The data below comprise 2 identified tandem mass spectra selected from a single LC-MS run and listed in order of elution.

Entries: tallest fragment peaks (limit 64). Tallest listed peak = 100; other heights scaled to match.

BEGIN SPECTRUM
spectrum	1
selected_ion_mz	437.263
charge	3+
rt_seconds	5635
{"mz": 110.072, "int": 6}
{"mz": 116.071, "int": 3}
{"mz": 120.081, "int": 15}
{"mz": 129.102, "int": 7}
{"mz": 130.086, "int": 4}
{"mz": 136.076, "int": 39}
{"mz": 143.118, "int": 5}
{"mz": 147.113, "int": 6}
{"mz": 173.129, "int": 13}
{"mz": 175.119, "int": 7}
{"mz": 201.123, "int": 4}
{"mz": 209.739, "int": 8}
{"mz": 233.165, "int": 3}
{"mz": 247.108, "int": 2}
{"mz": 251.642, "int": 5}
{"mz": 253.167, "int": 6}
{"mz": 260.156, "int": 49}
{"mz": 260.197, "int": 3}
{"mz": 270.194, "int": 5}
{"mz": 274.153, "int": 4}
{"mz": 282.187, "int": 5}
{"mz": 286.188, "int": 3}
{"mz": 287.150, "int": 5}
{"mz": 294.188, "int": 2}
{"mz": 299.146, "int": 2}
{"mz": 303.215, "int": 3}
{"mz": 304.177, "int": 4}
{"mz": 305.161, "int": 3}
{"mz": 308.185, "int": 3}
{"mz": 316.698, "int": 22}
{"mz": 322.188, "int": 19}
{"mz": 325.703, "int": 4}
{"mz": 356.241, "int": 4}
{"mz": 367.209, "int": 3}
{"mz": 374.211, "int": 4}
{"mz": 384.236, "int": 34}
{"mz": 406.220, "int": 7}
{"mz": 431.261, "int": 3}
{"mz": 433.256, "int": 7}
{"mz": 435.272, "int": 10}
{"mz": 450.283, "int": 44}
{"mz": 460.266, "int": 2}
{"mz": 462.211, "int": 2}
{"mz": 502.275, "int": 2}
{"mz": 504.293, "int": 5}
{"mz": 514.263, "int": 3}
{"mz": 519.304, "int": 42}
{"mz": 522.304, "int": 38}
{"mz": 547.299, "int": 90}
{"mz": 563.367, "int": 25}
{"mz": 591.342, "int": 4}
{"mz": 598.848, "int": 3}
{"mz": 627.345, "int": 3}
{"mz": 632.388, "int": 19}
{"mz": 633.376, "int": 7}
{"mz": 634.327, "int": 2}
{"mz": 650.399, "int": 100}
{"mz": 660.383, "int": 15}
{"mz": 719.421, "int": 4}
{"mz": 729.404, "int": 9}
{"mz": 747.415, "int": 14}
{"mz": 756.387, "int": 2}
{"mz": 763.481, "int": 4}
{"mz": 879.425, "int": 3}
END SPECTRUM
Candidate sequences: {"IRNYLSIFRK": 0.99}
Protein: Calpain-1 catalytic subunit (CAPN1, P07384)
Residues: 617-626
Precursor neutral mass: 1308.767 Da
Labelled peaks:
120.08 imm(F)
129.10 y1-18
130.09 y1-17
136.08 imm(Y)
147.11 y1
173.13 int(LS-28)
201.12 int(LS)
253.17 b2-17
270.19 b2
274.15 b4^2
282.19 y4^2
286.19 y2-17
303.22 y2
304.18 int(FR)
316.70 y5-18^2
325.70 y5^2
356.24 a3
367.21 b3-17
374.21 b6^2
384.24 b3
431.26 precursor-18^3
433.26 y3-17
450.28 y3
504.29 b8^2
519.30 a4
547.30 b4
563.37 y4
598.85 y9^2
632.39 y5-18
633.38 y5-17
650.40 y5
660.38 b5
719.42 a6
729.40 b6-18
747.42 b6
763.48 y6

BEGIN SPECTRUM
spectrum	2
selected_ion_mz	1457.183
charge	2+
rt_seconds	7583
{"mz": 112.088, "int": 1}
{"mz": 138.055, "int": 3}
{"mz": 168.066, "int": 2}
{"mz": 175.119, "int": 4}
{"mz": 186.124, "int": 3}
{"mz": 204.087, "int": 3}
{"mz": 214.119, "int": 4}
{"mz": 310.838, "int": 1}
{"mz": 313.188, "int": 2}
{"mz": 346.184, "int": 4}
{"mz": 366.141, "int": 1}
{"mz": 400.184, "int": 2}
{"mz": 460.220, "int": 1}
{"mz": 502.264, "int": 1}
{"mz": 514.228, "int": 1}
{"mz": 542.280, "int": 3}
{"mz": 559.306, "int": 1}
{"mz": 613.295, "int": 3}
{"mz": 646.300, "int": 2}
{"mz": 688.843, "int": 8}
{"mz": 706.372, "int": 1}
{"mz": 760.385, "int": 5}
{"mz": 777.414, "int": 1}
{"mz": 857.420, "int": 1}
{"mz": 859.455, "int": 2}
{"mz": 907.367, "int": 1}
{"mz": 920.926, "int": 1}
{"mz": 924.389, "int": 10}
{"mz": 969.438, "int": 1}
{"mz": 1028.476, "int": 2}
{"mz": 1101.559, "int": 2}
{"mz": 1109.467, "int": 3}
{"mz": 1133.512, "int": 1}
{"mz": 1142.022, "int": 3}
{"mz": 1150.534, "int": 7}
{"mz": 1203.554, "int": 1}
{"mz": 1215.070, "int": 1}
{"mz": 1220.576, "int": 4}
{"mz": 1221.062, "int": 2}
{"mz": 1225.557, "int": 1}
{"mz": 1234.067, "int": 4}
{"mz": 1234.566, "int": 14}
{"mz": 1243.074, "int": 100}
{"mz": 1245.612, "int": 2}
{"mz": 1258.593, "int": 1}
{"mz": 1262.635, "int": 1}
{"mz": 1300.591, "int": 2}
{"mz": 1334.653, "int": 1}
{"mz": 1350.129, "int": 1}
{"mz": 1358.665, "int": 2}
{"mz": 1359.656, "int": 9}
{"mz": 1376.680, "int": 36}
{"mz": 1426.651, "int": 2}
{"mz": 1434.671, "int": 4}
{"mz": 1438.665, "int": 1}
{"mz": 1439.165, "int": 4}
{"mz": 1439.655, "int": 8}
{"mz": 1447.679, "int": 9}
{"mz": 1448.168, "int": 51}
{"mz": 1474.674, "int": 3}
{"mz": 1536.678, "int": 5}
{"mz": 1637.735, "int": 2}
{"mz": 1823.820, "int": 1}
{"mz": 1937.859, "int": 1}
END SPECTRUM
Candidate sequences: {"NVVDGQPFTNWYDNGSNQVAFGRGNR as its M+1 isotope": 0.90}
Precursor neutral mass: 2912.351 Da (M+1 peak)
Labelled peaks:
112.09 imm(R-17)
175.12 y1
186.12 a2
214.12 b2
313.19 b3
346.18 y3
400.18 int(VDGQ)
460.22 int(PFTN)
542.28 y5-17
559.31 y5
613.30 b6
646.30 int(PFTNW)
688.84 y13^2
706.37 y6
760.39 y7-17
777.41 y7
857.42 b8
859.46 y8-17
920.93 y16^2
969.44 y17-17^2
1028.48 y18^2
1101.56 y10-17
1142.02 y20-17^2
1150.53 y20^2
1234.07 y22-18^2
1234.57 y22-17^2
1243.07 y22^2
1245.61 y12-17
1258.59 b11
1262.64 y12
1300.59 y23^2
1350.13 y24^2
1358.67 y13-18
1359.66 y13-17
1376.68 y13
1447.68 precursor-18^2
1448.17 precursor-17^2
1474.67 y14-17
1536.68 b13
1637.74 y15-17
1823.82 y16-17
1937.86 y17-17

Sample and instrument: The sample originates from Homo sapiens. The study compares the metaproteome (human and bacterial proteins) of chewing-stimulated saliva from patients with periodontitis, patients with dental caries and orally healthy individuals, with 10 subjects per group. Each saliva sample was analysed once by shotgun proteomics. The sample: material: stimulated saliva; extract: LysC and trypsin digest; method: nano-LC C18 reversed phase, Q Exactive HF, top12 DDA HCD. Digest: trypsin. The fragments were produced by HCD.